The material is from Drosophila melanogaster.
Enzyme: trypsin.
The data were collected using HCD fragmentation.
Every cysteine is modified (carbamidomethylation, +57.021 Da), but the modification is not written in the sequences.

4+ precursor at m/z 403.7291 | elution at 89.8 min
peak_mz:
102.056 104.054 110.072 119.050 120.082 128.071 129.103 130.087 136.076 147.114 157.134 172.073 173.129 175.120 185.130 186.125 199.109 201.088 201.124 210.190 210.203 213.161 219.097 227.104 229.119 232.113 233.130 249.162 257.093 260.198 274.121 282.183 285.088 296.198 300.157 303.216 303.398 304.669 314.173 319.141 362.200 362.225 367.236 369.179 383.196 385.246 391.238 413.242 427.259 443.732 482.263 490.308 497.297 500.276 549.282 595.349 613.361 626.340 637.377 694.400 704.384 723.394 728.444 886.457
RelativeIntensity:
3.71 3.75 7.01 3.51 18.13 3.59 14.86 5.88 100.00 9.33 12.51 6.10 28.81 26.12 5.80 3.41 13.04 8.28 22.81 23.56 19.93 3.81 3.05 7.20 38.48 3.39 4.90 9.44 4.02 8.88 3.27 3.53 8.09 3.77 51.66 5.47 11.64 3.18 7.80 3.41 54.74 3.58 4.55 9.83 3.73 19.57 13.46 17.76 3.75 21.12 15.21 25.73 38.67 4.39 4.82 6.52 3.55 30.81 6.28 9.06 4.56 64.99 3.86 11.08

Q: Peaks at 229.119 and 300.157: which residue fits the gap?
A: A gap of 71.038 fits alanine (A), residue mass 71.037.

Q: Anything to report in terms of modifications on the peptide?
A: No, nothing to report.

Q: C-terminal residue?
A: Arginine, i.e. R.

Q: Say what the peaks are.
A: y1+ +R 175.120, y2+ +K 303.216, y4+ +GH 497.297, y5+ +E 626.340, y6+ +P 723.394, y6++ 362.200, y7+ +Y 886.457, y7++ 443.732, y8++ +I 500.276, b2+ +VE 229.119, b3+ +A 300.157, b4+ +I 413.242, b6+ +LS 613.361, y5-H2O++ 304.669, b6-H2O+ 595.349, a2+ 201.124, a4+ 385.246, int(AI-CO) 157.134, int(AI) 185.130, int(PE-CO) 199.109, int(EA) 201.088, int(PE) 227.104, int(EAI) 314.173, int(EAIL) 427.259, int(PEGHK) 549.282, immonium E 102.056, immonium H 110.072, immonium Y 136.076

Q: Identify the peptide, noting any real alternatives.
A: VEAILSIYPEGHKR (confident)

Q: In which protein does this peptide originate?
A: GH08937p (ND-24, Q7JYN2), residues 83 to 96.

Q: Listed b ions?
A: b2, b3, b4 and b6.

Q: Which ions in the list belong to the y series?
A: y1, y2, y4, y5, y6, y7 and y8.